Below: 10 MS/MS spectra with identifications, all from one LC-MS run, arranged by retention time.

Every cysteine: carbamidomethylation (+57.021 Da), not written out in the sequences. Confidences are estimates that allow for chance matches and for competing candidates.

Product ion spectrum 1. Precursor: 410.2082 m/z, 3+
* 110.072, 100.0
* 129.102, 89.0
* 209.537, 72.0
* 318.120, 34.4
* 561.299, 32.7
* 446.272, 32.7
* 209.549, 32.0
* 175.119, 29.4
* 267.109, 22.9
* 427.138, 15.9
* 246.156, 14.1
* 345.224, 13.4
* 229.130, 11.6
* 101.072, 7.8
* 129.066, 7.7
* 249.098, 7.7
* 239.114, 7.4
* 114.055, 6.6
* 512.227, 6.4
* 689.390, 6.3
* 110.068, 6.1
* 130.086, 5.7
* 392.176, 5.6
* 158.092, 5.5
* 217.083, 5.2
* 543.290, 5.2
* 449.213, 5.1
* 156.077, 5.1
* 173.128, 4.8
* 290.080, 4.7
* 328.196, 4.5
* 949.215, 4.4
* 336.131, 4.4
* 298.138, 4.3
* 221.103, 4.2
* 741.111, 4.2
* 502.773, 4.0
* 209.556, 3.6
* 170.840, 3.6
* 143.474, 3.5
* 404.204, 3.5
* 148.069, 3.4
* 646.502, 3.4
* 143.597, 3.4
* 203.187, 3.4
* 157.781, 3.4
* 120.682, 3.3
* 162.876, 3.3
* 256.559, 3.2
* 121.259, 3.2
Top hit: HECLKDTVAR
Chance of being right: 99%
Formula: C50H85N17O17S
Peak labels: {"H immonium": 110.07, "y5": 561.30, "y4": 446.27, "y1": 175.12, "b2": 267.11, "b3": 427.14, "y2": 246.16, "y3": 345.22, "y2-17": 229.13, "b2-18": 249.10, "a2": 239.11, "y6": 689.39, "b6(2+)": 392.18, "y1-17": 158.09, "internal DT": 217.08, "y5-18": 543.29, "internal EC": 290.08, "y3-17": 328.20, "precursor-18(3+)": 404.20}

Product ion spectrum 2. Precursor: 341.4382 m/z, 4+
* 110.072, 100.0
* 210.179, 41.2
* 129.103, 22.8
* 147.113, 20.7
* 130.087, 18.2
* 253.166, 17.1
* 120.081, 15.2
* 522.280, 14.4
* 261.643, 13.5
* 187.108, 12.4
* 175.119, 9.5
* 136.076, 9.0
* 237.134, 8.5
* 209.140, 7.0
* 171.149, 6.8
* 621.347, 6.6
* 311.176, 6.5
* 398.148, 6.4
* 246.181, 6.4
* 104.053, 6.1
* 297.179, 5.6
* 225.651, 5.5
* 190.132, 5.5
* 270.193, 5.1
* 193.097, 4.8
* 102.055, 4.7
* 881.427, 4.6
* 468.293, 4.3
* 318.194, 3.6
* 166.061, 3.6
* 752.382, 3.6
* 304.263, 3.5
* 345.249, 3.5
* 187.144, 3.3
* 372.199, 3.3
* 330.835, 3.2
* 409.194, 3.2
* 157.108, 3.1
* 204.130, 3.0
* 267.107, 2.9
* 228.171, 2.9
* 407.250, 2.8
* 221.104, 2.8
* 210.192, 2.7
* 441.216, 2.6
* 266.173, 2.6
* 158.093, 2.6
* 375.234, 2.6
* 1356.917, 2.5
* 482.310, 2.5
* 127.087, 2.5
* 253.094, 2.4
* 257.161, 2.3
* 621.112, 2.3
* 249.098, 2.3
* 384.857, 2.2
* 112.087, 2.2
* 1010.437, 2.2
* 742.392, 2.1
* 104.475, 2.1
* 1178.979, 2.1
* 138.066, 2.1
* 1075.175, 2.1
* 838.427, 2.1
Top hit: LRHDVMEHVVK
Chance of being right: 99%
Formula: C59H99N19O16S
Peak labels: {"H immonium": 110.07, "y1-18": 129.10, "y1": 147.11, "y1-17": 130.09, "b2-17": 253.17, "b4": 522.28, "b4(2+)": 261.64, "internal HV": 237.13, "internal HV-28": 209.14, "b5": 621.35, "b5(2+)": 311.18, "internal MEH": 398.15, "y2": 246.18, "M immonium": 104.05, "b2": 270.19, "E immonium": 102.06, "b7": 881.43, "b6": 752.38, "y3": 345.25, "internal RHD": 409.19, "b3(2+)": 204.13, "internal EH": 267.11, "y2-18": 228.17, "b3": 407.25, "b7(2+)": 441.22, "y4": 482.31, "b2-17(2+)": 127.09, "internal HD": 253.09, "internal EH-18": 249.10, "R-17 immonium": 112.09, "y6": 742.39}

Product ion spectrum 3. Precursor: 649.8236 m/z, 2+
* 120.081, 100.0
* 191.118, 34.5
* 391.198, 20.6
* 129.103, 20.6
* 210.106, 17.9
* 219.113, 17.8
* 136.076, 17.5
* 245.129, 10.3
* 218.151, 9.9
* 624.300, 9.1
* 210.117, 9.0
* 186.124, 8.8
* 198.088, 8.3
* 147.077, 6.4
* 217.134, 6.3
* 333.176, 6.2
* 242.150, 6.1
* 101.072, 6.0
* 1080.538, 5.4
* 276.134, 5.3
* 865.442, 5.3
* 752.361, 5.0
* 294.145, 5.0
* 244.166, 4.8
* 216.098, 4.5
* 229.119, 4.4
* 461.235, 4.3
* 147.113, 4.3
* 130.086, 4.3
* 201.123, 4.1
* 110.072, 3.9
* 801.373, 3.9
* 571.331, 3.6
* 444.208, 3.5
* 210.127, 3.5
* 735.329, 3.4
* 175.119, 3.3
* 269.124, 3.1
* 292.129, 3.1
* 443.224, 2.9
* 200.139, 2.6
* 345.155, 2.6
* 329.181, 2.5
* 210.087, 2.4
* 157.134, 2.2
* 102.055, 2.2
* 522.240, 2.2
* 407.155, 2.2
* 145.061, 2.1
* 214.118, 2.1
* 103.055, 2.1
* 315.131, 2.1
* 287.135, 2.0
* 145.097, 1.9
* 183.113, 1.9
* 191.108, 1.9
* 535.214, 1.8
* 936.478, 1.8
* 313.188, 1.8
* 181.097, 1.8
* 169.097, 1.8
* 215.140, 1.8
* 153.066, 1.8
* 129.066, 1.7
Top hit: FAGSALQYQDAK
Chance of being right: 99%
Formula: C58H87N15O19
Peak labels: {"F immonium": 120.08, "a2": 191.12, "y1-18": 129.10, "b2": 219.11, "Y immonium": 136.08, "y2": 218.15, "y5": 624.30, "internal AGS-18": 198.09, "y3": 333.18, "internal LQ": 242.15, "Q immonium": 101.07, "y10": 1080.54, "b3": 276.13, "y7": 865.44, "y6": 752.36, "internal AGS": 216.10, "y4": 461.24, "y1": 147.11, "y1-17": 130.09, "y2-17": 201.12, "y4-17": 444.21, "y6-17": 735.33, "internal QY": 292.13, "y4-18": 443.22, "y2-18": 200.14, "b4-18": 345.16, "internal GSAL": 329.18, "internal YQD": 407.16, "internal GS": 145.06, "internal QDA": 315.13, "internal AGSA": 287.14, "internal QYQD": 535.21, "y8": 936.48, "internal ALQ": 313.19, "internal AG": 129.07}

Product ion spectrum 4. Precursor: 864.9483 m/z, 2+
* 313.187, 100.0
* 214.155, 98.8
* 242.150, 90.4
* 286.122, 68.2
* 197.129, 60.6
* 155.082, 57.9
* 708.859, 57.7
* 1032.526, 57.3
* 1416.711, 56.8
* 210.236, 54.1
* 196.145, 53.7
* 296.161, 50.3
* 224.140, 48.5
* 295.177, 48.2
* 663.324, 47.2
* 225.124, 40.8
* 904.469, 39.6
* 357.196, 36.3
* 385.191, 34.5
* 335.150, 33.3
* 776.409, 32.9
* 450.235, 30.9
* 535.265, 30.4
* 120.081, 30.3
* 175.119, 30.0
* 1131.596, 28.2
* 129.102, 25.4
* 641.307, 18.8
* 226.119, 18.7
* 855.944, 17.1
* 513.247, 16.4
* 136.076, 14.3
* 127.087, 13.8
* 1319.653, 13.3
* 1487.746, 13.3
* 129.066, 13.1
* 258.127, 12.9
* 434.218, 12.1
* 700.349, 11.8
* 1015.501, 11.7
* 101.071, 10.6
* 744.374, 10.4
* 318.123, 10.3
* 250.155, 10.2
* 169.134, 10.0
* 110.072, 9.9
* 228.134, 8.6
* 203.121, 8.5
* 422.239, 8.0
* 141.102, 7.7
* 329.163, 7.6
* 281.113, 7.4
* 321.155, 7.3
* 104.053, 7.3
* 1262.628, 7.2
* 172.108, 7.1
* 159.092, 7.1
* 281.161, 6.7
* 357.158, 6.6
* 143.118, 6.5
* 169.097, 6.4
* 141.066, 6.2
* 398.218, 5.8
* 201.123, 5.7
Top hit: QLAPGMVQQIQTVCR
Chance of being right: 99%
Formula: C72H125N23O22S2
Peak labels: {"b3": 313.19, "a2": 214.16, "b2": 242.15, "internal PGM": 286.12, "internal PG": 155.08, "y12(2+)": 708.86, "y8": 1032.53, "y12": 1416.71, "b3-17": 296.16, "b2-18": 224.14, "b3-18": 295.18, "y5": 663.32, "b2-17": 225.12, "y7": 904.47, "internal PGMV": 385.19, "y2": 335.15, "y6": 776.41, "b5-17": 450.24, "y4": 535.27, "y1": 175.12, "y9": 1131.60, "internal PGMVQQ": 641.31, "internal APG": 226.12, "precursor-18(2+)": 855.94, "internal PGMVQ": 513.25, "internal PG-28": 127.09, "y11": 1319.65, "y13": 1487.75, "y3": 434.22, "y12-17(2+)": 700.35, "y8-17": 1015.50, "a1": 101.07, "y13(2+)": 744.37, "y2-17": 318.12, "internal VQ": 228.13, "internal AP-28": 141.10, "M immonium": 104.05, "y10": 1262.63, "internal APGM": 357.16, "internal AP": 169.10, "internal TV": 201.12}

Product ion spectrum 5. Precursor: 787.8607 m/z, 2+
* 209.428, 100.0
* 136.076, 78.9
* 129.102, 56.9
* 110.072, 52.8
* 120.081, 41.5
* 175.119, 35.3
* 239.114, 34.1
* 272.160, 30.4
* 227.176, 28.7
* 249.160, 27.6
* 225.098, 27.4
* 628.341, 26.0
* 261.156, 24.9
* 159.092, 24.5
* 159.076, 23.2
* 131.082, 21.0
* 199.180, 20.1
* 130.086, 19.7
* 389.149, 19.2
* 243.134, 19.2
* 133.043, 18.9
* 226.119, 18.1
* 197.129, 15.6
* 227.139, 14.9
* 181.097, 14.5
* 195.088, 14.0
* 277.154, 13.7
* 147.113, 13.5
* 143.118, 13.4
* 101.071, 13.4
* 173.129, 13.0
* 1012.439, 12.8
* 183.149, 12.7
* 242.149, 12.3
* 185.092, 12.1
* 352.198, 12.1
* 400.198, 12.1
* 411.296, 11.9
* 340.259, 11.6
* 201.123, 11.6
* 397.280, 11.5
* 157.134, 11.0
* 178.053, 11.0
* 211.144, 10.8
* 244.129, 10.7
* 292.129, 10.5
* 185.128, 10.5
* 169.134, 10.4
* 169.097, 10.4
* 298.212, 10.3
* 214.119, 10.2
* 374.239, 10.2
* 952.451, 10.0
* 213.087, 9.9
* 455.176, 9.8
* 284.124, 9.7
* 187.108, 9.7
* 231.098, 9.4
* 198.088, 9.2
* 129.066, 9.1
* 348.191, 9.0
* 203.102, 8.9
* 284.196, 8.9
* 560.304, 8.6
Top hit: SALYQCYEDAINK
Chance of being right: 99%
Formula: C68H103N17O24S
Peak labels: {"Y immonium": 136.08, "y1-18": 129.10, "b3": 272.16, "y2": 261.16, "b2": 159.08, "a2": 131.08, "y1-17": 130.09, "C(cam) immonium": 133.04, "y1": 147.11, "Q immonium": 101.07, "y8": 1012.44, "y2-17": 244.13, "y3": 374.24, "internal ALY": 348.19, "y5": 560.30}

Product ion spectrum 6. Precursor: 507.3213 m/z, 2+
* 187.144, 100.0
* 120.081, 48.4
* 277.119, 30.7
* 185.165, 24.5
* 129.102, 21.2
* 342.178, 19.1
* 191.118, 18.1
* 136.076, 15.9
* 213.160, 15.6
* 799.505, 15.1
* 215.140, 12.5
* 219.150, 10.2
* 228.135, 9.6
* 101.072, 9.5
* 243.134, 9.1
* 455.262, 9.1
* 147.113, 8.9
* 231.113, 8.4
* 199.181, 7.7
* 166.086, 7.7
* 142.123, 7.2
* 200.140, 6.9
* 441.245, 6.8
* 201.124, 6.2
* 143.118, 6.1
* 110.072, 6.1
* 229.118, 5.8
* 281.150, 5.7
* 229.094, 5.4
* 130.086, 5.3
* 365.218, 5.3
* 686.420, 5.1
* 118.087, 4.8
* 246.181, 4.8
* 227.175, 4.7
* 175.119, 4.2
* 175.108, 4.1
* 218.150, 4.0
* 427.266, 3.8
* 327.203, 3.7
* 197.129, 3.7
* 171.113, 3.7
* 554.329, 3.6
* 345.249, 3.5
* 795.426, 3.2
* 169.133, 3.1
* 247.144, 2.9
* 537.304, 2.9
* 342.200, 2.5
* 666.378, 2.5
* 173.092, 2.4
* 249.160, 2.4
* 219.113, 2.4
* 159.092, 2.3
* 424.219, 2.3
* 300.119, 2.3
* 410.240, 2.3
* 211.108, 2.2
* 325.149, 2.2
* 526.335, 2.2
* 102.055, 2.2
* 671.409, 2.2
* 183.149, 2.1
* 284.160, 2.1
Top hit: TILNNLVVK
Chance of being right: 99%
Formula: C46H84N12O13
Peak labels: {"a2": 187.14, "y1-18": 129.10, "internal LNN": 342.18, "y7": 799.51, "b2": 215.14, "internal ILNN": 455.26, "y1": 147.11, "internal NNLV": 441.25, "y1-17": 130.09, "y6": 686.42, "y2": 246.18, "internal NLV": 327.20, "b2-18": 197.13, "y3": 345.25}

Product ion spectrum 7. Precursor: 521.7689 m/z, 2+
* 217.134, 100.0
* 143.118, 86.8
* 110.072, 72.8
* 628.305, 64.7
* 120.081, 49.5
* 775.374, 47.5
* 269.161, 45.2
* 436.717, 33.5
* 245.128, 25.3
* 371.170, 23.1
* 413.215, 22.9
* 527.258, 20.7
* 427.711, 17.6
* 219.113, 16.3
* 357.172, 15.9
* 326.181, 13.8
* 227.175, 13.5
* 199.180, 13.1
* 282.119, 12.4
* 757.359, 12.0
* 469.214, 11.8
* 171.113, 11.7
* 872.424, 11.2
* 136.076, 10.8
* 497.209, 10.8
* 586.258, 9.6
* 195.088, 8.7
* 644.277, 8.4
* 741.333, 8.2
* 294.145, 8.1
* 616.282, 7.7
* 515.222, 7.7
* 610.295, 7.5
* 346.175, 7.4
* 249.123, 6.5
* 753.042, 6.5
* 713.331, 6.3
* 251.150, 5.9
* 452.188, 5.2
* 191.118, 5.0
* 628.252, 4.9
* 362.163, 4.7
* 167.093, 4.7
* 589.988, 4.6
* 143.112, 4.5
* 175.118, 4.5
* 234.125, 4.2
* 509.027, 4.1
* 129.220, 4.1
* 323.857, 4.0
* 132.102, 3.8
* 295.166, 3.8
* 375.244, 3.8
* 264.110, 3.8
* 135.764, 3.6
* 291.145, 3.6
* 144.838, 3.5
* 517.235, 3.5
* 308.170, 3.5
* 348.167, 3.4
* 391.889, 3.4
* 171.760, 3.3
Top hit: GLPFTNSGHL
Chance of being right: 99%
Formula: C47H71N13O14
Peak labels: {"internal PF-28": 217.13, "a2": 143.12, "H immonium": 110.07, "y6": 628.31, "F immonium": 120.08, "y7": 775.37, "y2": 269.16, "y8(2+)": 436.72, "internal PF": 245.13, "y4": 413.22, "y5": 527.26, "y8-18(2+)": 427.71, "y3": 326.18, "internal SGH": 282.12, "b2": 171.11, "y8": 872.42, "internal GH": 195.09, "y6-18": 610.30, "internal PFT": 346.18, "internal FT": 249.12, "y2-18": 251.15, "internal GH-28": 167.09, "y1": 132.10, "internal SGH-18": 264.11, "y3-18": 308.17}

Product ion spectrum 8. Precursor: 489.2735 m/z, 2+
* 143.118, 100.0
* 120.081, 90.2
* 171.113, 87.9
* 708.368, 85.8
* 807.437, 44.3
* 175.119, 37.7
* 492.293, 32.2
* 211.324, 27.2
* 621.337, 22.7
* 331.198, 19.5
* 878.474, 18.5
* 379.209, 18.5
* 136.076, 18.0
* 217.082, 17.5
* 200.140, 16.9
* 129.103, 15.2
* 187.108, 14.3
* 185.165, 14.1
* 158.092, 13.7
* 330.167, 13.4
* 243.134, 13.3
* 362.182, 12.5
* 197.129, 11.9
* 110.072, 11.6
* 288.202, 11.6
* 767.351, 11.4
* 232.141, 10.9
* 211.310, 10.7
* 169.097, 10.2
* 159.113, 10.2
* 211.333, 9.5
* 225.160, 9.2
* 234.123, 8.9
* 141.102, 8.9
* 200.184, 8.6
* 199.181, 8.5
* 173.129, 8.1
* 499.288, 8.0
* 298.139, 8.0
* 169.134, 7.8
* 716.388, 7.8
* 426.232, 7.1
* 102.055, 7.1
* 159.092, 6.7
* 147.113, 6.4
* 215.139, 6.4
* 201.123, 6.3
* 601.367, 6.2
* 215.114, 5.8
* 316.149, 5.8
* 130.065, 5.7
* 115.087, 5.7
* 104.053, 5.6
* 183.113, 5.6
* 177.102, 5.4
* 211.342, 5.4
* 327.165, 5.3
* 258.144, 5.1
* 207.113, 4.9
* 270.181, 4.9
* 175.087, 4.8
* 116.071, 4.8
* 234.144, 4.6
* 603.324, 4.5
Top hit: VAVSELFGR
Chance of being right: 99%
Formula: C44H72N12O13
Peak labels: {"a2": 143.12, "F immonium": 120.08, "b2": 171.11, "y6": 708.37, "y7": 807.44, "y1": 175.12, "y4": 492.29, "y5": 621.34, "y8": 878.47, "y3": 379.21, "internal SE": 217.08, "internal VS": 187.11, "y1-17": 158.09, "internal SEL": 330.17, "internal EL": 243.13, "y3-17": 362.18, "y2": 232.14, "internal VS-18": 169.10, "internal VS-28": 159.11, "internal VSE-18": 298.14, "E immonium": 102.06, "internal EL-28": 215.14, "y2-17": 215.11, "internal VSE": 316.15, "internal AVS": 258.14, "b3": 270.18, "y5-18": 603.32}

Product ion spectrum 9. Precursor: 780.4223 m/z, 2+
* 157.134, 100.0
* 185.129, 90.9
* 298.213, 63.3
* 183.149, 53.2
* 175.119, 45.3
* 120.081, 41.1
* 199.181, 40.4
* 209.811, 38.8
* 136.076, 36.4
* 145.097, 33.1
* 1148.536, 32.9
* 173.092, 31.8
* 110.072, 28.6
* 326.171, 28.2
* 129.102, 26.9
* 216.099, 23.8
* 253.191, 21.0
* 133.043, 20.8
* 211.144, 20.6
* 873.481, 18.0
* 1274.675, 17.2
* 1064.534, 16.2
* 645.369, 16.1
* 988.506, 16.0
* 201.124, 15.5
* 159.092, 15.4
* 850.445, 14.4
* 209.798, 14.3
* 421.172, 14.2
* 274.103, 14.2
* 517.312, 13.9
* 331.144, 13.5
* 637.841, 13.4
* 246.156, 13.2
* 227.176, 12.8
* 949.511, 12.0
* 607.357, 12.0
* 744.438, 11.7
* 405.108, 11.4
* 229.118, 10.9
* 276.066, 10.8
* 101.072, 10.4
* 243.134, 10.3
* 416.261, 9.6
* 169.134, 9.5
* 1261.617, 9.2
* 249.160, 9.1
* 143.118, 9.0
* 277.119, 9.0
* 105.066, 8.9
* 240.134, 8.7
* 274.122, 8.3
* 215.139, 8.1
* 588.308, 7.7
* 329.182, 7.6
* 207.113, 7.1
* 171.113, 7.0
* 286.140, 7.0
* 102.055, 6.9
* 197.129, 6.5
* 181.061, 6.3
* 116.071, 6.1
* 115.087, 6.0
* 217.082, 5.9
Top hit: TAIPLDVNEGIYVR
Chance of being right: 95%
Formula: C70H114N18O22
Peak labels: {"y1": 175.12, "Y immonium": 136.08, "a2": 145.10, "b2": 173.09, "y11": 1274.68, "y9": 1064.53, "y7": 850.45, "y11(2+)": 637.84, "y8": 949.51, "y5": 607.36, "E immonium": 102.06}
Further peaks fit a co-eluting peptide: ALLICDEVQTGLAR, 2+, precursor 779.92. Ions: b2 185.13, y2 246.16, b3 298.21, y4 416.26, y5 517.31, y6 645.37, y7 744.44, y8 873.48, y9 988.51, y10 1148.54, y11 1261.62

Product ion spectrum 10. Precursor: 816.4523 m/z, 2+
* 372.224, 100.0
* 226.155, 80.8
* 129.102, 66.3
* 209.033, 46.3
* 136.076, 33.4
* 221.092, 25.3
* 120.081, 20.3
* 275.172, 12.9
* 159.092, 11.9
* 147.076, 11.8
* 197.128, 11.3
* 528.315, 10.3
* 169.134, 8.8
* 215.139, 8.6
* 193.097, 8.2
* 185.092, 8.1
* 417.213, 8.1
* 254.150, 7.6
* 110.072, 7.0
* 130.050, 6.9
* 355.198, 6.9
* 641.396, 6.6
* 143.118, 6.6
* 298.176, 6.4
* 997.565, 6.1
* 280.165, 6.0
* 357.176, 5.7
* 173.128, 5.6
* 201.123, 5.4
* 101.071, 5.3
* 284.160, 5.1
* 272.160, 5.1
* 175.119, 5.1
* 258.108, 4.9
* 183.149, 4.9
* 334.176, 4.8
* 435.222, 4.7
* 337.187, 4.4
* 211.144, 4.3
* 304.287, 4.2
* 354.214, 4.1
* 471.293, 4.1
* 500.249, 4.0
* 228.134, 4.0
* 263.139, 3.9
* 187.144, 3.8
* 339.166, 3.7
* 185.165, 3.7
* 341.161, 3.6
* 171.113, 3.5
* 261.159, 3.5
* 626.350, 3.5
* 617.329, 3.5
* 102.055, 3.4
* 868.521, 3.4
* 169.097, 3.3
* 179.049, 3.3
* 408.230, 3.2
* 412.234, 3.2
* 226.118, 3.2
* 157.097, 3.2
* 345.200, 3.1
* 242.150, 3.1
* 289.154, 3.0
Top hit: YGLTTVEQVLGVPKQ
Chance of being right: 99%
Formula: C74H122N18O23
Peak labels: {"y3": 372.22, "Y immonium": 136.08, "b2": 221.09, "y2": 275.17, "y1": 147.08, "y5": 528.32, "a2": 193.10, "b4-18": 417.21, "internal GVP": 254.15, "y1-17": 130.05, "y3-17": 355.20, "y6": 641.40, "y9": 997.57, "internal VEQ": 357.18, "Q immonium": 101.07, "internal GLT": 272.16, "b3": 334.18, "b4": 435.22, "y3-18": 354.21, "y4": 471.29, "internal VEQ-18": 339.17, "b6-18": 617.33, "E immonium": 102.06, "y8": 868.52}

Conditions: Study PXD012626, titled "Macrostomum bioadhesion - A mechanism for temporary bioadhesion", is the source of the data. Derived from Macrostomum lignano. Sample details: strain: DV1. Proteolytic enzyme: trypsin. Spectra from Q Exactive, fragmentation method HCD.